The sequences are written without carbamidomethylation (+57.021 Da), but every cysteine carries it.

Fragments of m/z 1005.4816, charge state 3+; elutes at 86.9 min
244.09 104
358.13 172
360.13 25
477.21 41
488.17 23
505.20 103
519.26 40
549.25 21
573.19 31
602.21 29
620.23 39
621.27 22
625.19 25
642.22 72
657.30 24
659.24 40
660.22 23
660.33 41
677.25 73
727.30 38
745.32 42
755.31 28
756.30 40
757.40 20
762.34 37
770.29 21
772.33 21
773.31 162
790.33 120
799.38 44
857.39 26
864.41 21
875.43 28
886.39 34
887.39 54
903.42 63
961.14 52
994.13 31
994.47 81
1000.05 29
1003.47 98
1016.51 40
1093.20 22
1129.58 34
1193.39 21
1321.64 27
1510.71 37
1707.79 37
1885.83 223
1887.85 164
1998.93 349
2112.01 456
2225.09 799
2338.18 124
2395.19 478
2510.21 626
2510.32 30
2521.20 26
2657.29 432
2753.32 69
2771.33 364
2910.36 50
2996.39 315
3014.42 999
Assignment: DQNFDGIILICQSHEQLPDELECLK [99%]
Mods: only the fixed ones; Theoretical neutral mass: 3013.4161 Da; Mass error: +2.3 ppm; Explained intensity: 81%; Cleavages seen: 12 of 24; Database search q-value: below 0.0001; Measured neutral mass: 3013.423 Da; Order taken from the database: D1-Q2, C11-Q12, H14-L17, P18-K25
What each peak is:
b2 244.09
b3 358.13
a4 477.21
b4-17 488.17
b4 505.20
b5-18 602.21
b5 620.23
b6-18 659.24
b6-17 660.22
b6 677.25
a7 762.34
b7-18 772.33
b7-17 773.31
b7 790.33
y13(2+) 799.38
a8 875.43
b8-17 886.39
b8 903.42
y8 1003.47
b9 1016.51
b10 1129.58
y12 1510.71
y14-18 1707.79
y15 1885.83
y16 1998.93
y17 2112.01
y18 2225.09
y19 2338.18
y20 2395.19
y21 2510.21
y22 2657.29
y23-18 2753.32
y23 2771.33
parent 3014.42

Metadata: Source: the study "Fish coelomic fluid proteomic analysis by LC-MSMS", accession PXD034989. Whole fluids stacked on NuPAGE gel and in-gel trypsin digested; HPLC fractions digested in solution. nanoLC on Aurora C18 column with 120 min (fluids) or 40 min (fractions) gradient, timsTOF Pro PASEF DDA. Proteins were digested with trypsin. Acquisition instrument: timsTOF Pro.